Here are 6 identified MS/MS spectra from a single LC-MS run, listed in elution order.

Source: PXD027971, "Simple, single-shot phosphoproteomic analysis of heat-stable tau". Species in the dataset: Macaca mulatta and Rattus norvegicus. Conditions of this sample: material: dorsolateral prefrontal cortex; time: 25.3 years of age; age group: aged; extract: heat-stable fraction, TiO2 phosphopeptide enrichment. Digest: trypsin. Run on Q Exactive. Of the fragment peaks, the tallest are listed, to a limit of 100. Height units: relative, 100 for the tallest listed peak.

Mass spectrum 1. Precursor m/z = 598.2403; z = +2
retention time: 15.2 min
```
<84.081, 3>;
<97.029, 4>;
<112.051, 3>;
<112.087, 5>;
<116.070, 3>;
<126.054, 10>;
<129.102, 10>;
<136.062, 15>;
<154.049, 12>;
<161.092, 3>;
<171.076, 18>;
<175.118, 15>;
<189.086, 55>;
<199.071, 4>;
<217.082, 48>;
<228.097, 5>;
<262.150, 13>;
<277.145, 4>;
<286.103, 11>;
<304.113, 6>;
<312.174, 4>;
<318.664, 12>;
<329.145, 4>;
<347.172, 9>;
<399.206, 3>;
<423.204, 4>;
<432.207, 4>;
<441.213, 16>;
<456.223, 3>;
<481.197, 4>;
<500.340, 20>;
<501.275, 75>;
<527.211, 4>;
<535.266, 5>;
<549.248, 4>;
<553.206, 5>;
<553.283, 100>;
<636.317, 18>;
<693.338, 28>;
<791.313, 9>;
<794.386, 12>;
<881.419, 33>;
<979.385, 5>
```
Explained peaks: 175.118: y1 +R; 262.150: y2 +S; 399.206: y3 +H; 553.283: y5 +PG; 277.145: y5^2; 791.313: y7 +GT(+79.97); 979.385: y9 +ST; 217.082: b2 +SE; 304.113: b3 +S; 535.266: y5-H2O; 636.317: y6-H3PO4; 318.664: y6-H3PO4^2; 693.338: y7-H3PO4; 347.172: y7-H3PO4^2; 794.386: y8-H3PO4; 881.419: y9-H3PO4; 441.213: y9-H3PO4^2; 481.197: y9-H2O^2; 199.071: b2-H2O; 286.103: b3-H2O; 189.086: a2; 549.248: prec-H3PO4^2; 112.087: imm R-NH3
Top hit: SESTGT(+79.97)PGHSR
Estimated confidence: near certain, 99%
Mods: phosphorylation on T6 | Mass error: -0.5 ppm

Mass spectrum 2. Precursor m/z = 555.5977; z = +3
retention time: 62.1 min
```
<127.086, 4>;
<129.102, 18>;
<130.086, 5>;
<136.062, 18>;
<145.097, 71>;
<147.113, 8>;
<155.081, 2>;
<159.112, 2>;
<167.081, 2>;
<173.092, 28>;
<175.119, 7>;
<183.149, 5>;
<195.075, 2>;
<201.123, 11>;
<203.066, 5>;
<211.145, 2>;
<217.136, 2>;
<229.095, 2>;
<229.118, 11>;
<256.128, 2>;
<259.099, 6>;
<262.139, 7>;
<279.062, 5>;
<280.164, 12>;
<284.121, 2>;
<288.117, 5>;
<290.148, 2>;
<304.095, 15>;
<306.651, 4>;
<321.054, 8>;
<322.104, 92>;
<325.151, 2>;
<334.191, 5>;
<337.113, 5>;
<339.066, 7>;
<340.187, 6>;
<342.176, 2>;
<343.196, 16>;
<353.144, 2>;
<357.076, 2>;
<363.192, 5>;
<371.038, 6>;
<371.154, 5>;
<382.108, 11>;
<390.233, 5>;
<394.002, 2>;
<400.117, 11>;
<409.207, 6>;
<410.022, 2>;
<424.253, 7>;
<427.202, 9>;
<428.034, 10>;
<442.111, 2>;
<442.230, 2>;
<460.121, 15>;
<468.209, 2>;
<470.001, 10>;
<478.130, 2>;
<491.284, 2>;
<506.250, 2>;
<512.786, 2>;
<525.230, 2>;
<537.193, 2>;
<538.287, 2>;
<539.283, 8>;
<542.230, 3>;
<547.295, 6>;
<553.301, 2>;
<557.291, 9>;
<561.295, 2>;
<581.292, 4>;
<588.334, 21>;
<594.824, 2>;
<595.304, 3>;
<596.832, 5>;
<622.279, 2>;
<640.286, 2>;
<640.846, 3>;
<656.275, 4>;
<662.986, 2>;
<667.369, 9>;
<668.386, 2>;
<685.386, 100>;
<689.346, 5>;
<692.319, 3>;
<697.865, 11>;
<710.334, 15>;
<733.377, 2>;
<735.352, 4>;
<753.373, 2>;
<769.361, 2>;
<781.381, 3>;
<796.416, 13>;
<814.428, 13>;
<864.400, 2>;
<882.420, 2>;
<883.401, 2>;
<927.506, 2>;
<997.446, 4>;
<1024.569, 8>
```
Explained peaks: 147.113: y1 +K; 262.139: y2 +D; 390.233: y3 +K; 491.284: y4 +T; 588.334: y5 +P; 685.386: y6 +P; 343.196: y6^2; 814.428: y7 +E; 927.506: y8 +L; 1024.569: y9 +P; 512.786: y9^2; 173.092: b2 +TA; 288.117: b3 +D; 129.102: y1-H2O; 130.086: y1-NH3; 667.369: y6-H2O; 334.191: y6-H2O^2; 796.416: y7-H2O; 547.295: y10-H3PO4^2; 596.832: y11-H3PO4^2; 697.865: y13-H3PO4^2; 733.377: y14-H3PO4^2; 155.081: b2-H2O; 640.286: b7-H3PO4; 753.373: b8-H3PO4; 882.420: b9-H3PO4; 145.097: a2; 183.149: int. PL-CO; 203.066: int. DS; 211.145: int. PL; 340.187: int. PLE; 424.253: int. PPTK; 442.230: int. PTKD; 539.283: int. PPTKD
Top hit: TADSVS(+79.97)PLEPPTKDK
Estimated confidence: near certain, 99%
Mods: phosphorylation on S6 | Mass error: +0.4 ppm

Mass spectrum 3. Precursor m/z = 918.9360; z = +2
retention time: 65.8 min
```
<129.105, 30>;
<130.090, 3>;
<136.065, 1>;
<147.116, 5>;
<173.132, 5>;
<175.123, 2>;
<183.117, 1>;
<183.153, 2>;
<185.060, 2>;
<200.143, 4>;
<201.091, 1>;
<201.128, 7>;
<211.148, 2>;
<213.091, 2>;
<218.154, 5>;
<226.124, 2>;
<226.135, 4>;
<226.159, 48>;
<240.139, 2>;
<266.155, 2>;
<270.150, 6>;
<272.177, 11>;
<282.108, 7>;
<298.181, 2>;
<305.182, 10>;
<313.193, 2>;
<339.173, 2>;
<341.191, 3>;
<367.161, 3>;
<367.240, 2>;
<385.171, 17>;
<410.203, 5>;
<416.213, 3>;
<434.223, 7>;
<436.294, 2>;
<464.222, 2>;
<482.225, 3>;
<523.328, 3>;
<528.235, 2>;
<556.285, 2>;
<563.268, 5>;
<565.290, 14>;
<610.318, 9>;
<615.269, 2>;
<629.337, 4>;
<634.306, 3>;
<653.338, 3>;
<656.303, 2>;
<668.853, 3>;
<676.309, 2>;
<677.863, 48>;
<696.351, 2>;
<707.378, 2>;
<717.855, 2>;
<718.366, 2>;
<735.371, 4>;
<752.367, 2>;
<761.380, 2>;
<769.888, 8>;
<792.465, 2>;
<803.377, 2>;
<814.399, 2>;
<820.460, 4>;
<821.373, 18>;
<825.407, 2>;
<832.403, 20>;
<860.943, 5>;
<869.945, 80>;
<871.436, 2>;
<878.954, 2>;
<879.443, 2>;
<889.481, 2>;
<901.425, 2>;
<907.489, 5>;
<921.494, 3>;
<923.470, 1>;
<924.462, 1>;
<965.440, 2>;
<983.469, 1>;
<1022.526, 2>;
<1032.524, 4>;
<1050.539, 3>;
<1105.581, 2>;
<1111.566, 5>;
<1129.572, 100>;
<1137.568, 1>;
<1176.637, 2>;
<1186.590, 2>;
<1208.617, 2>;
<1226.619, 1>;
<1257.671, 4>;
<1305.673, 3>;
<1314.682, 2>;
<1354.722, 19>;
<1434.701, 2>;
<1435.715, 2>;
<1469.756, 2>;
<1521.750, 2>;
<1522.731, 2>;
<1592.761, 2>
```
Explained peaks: 305.182: y3 +SAK; 434.223: y4 +E; 563.268: y5 +E; 634.306: y6 +A; 832.403: y8 +PT; 1032.524: y10 +LS; 1129.572: y11 +P; 565.290: y11^2; 1257.671: y12 +K; 629.337: y12^2; 1354.722: y13 +P; 677.863: y13^2; 1469.756: y14 +D; 735.371: y14^2; 416.213: y4-H2O; 814.399: y8-H2O; 901.425: y9-H2O; 1111.566: y11-H2O; 556.285: y11-H2O^2; 668.853: y13-H2O^2; 769.888: y15-H3PO4^2; 385.171: b4-H3PO4; 482.225: b5-H3PO4; 610.318: b6-H3PO4; 707.378: b7-H3PO4; 820.460: b8-H3PO4; 907.489: b9-H3PO4; 1105.581: b11-H3PO4; 1176.637: b12-H3PO4; 1305.673: b13-H3PO4; 653.338: b13-H3PO4^2; 1434.701: b14-H3PO4; 717.855: b14-H3PO4^2; 1521.750: b15-H3PO4; 761.380: b15-H3PO4^2; 1592.761: b16-H3PO4; 869.945: prec-H3PO4^2; 436.294: int. PKPL; 1435.715: b14-H3PO4 13C
Top hit: SLS(+79.97)DPKPLSPTAEESAK
Estimated confidence: very likely, 95%
Mods: phosphorylation on S3 | Mass error: +1.1 ppm

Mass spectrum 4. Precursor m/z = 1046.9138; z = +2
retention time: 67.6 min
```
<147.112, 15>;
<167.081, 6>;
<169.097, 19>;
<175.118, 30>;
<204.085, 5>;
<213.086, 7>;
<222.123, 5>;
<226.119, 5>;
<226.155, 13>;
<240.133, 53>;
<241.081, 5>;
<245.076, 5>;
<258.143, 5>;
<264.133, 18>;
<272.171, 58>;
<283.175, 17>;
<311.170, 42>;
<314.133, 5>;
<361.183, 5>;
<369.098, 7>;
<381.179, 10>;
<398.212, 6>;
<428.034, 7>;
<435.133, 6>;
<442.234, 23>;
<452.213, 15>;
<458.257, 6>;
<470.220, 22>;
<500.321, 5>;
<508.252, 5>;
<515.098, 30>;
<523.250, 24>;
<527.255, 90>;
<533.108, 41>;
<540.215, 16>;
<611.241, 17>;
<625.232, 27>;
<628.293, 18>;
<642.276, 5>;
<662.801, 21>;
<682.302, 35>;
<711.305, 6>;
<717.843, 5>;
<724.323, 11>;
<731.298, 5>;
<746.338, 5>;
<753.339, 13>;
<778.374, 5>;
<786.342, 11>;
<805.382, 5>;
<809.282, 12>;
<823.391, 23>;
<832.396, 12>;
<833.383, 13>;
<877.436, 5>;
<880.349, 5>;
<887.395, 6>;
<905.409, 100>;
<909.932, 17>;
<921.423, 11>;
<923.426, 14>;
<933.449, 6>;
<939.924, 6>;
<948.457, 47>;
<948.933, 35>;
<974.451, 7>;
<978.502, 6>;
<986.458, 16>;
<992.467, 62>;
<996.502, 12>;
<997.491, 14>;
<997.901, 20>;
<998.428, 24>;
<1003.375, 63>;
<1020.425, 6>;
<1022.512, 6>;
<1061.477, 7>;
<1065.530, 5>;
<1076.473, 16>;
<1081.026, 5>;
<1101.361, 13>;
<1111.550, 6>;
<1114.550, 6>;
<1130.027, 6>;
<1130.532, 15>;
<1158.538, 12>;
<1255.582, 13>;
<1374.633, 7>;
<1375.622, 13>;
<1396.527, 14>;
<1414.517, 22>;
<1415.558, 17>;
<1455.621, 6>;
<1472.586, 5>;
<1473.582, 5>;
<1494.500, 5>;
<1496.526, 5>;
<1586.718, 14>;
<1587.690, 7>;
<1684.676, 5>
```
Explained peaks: 175.118: y1 +R; 361.183: y3 +AD; 625.232: y5 +PS(+79.97); 1101.361: y9; 169.097: b2 +AP; 240.133: b3 +A; 311.170: b4 +A; 523.250: b6 +PD; 778.374: b9 +PAS; 877.436: b10 +V; 992.467: b11 +D; 527.255: y5-H3PO4; 642.276: y6-H3PO4; 809.282: y7-H3PO4; 1003.375: y9-H3PO4; 1472.586: y14-H3PO4; 1684.676: y16-H3PO4; 222.123: b3-H2O; 974.451: b11-H2O; 1255.582: b14-H3PO4; 283.175: a4; 258.143: int. ASV; 452.213: int. PAAPD; 470.220: int. PASVD; 1473.582: y14-H3PO4 13C
Top hit: APAAPDPASVDPPS(+79.97)DPS(+79.97)ADR
Estimated confidence: near certain, 99%
Mods: phosphorylation on S14 and phosphorylation on S17 | Mass error: -2.7 ppm | Protein: APC membrane recruitment protein 2 (FAM123A, H9FFK7)

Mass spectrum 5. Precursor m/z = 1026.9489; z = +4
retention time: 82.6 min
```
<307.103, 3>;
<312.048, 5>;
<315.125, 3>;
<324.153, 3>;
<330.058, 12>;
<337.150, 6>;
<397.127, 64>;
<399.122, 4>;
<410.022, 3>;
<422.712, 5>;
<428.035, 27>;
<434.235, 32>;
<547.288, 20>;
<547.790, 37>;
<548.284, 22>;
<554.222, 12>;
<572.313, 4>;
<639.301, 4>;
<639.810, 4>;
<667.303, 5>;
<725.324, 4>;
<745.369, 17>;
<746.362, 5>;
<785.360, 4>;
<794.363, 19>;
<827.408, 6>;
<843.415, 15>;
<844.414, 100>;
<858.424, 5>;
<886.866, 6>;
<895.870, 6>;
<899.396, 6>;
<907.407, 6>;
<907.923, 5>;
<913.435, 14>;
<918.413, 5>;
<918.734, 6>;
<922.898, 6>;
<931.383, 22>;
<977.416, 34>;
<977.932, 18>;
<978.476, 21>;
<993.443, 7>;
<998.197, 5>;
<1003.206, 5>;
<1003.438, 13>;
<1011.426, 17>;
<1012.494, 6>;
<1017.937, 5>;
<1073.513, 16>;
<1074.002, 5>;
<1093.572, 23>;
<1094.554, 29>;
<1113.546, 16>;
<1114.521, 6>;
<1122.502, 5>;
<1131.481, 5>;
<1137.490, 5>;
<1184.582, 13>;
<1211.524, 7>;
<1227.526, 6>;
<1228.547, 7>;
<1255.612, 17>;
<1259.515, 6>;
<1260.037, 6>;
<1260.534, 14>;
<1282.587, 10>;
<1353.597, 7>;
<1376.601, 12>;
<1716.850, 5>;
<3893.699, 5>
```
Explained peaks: 434.235: y4; 844.414: y8; 422.712: y8^2; 1011.426: y9 +S(+79.97); 1211.524: y11 +TV; 1282.587: y12 +A; 1353.597: y13 +A; 794.363: y15^2 +PH; 907.407: y17^2 +PE; 1122.502: y21^2; 554.222: b5; 667.303: b6 +L; 895.870: b16^2; 931.383: b17^2 +A; 1259.515: b23^2; 1376.601: b25^2 +PH; 913.435: y9-H3PO4; 1012.494: y10-H3PO4; 1113.546: y11-H3PO4; 1184.582: y12-H3PO4; 1255.612: y13-H3PO4; 745.369: y15-H3PO4^2; 785.360: y15-H2O^2; 858.424: y17-H3PO4^2; 1073.513: y21-H3PO4^2; 886.866: b16-H2O^2; 1137.490: b21-H2O^2; 324.153: int. PEP
Top hit: EETGHLM(+15.99)QAEDTSHHAAPM(+15.99)SVPEPHAATVS(+79.97)PPTDGTTR
Estimated confidence: very likely, 90%
Mods: oxidation on M7, oxidation on M19 and phosphorylation on S30 | Mass error: +0.9 ppm

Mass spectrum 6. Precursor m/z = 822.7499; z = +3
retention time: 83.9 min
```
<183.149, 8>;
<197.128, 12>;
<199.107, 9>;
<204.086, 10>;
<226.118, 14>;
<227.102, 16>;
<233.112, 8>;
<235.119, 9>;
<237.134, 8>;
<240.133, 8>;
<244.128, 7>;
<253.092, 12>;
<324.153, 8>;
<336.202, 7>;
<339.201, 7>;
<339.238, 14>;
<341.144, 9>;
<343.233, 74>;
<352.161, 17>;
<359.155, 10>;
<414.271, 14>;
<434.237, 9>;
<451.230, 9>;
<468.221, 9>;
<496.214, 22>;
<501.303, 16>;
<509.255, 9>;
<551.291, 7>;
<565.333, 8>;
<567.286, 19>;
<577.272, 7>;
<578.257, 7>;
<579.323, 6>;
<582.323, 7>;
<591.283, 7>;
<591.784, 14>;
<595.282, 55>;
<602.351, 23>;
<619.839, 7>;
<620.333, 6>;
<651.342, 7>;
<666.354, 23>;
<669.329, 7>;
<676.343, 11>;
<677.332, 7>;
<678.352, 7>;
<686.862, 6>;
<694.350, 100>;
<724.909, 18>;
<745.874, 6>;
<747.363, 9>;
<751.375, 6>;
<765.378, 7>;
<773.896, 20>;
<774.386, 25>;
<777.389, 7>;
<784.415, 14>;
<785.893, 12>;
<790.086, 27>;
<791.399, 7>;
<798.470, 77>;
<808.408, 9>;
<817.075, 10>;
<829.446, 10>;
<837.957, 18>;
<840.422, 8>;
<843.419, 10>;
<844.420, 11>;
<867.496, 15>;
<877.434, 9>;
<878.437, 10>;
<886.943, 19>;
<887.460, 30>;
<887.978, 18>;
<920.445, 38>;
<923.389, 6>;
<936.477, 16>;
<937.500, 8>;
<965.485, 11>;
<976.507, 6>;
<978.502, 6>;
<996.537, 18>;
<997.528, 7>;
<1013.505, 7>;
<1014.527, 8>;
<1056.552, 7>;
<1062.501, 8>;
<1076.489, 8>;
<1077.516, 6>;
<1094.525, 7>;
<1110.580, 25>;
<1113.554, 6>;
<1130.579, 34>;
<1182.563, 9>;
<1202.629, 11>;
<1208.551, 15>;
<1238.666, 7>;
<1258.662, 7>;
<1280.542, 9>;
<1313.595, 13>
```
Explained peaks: 343.233: y3 +PVK; 414.271: y4 +A; 501.303: y5 +S; 602.351: y6 +T; 798.470: y8 +PV; 1208.551: y11 +NES(+79.97); 773.896: y14^2 +PLK; 886.943: y16^2 +PE; 936.477: y17^2 +V; 244.128: b2 +DK; 359.155: b3 +D; 496.214: b4 +H; 595.282: b5 +V; 694.350: b6 +V; 791.399: b7 +P; 920.445: b8 +E; 509.255: b9^2 +P; 1130.579: b10 +L; 686.862: b12^2 +KN; 1062.501: b19^2; 867.496: y9-H3PO4; 996.537: y10-H3PO4; 1110.580: y11-H3PO4; 1238.666: y12-H3PO4; 619.839: y12-H3PO4^2; 724.909: y14-H3PO4^2; 765.378: y14-NH3^2; 837.957: y16-H3PO4^2; 878.437: y16-NH3^2; 226.118: b2-H2O; 227.102: b2-NH3; 341.144: b3-H2O; 577.272: b5-H2O; 578.257: b5-NH3; 676.343: b6-H2O; 1113.554: b10-NH3; 678.352: b12-NH3^2; 785.893: b14-H3PO4^2; 1013.505: b19-H3PO4^2; 468.221: a4; 567.286: a5; 666.354: a6; 790.086: prec-H3PO4^3; 817.075: prec-NH3^3; 197.128: int. VP; 237.134: int. HV; 253.092: int. DH; 324.153: int. PEP; 336.202: int. HVV; 339.238: int. PLK; 352.161: int. DHV; 451.230: int. DHVV; 565.333: int. PEPLK; 582.323: int. PLKNE
Top hit: DKDHVVPEPLKNES(+79.97)PVTSAPVK
Estimated confidence: near certain, 99%
Mods: phosphorylation on S14 | Mass error: +3.1 ppm